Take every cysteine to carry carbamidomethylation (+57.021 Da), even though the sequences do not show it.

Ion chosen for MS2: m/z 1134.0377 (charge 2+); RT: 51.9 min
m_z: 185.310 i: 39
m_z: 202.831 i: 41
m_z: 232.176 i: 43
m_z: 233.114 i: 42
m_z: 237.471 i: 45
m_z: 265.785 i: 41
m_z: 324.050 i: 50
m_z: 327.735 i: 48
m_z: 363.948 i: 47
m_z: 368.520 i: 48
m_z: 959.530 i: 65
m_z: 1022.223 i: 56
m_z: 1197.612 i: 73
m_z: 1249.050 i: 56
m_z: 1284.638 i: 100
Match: SGYSGPWTFSPTVLTNDYFK
How sure: tentative
Peak labels:
y10	1197.612
y11	1284.638

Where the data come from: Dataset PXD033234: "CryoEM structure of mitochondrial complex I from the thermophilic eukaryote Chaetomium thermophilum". The biological material was derived from Thermochaetoides thermophila. The sample: material: purified mitochondrial complex I. The sample was digested using trypsin. The peptide ions were fragmented by HCD; the mass spectrometer was Orbitrap Fusion Lumos.